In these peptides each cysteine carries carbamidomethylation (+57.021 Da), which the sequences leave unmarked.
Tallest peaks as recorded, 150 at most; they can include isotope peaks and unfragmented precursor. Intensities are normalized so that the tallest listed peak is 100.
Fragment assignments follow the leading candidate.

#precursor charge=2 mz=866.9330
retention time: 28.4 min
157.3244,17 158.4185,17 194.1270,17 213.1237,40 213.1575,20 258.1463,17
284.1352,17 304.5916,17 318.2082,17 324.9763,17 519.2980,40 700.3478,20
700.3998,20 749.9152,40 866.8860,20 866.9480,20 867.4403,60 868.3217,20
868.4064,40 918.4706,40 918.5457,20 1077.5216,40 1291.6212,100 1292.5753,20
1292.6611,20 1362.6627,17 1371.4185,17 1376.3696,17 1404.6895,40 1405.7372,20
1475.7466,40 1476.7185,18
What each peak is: {"1291.6212": "y12", "1404.6895": "y13", "1475.7466": "y14", "258.1463": "b3", "700.3478": "b7"}
Peptide call: SAVALEEDASQLIDSGK
Assignment confidence: 0.90
Modified residues: none | Elemental formula: C72H121N19O30 | Calculated monoisotopic mass: 1731.8527 Da | Precursor error: -0.7 ppm | Explained intensity: 25% | Observed mass: 1731.851 Da | Order not shown by the fragments: S1-V3, D8-K17

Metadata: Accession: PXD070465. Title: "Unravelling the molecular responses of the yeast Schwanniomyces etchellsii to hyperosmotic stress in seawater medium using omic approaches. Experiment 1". Sample details: organism: Schwanniomyces etchellsii; strain: CECT 11406; material: yeast cells. Proteins were subjected to digestion with trypsin. The instrument was TripleTOF 6600+.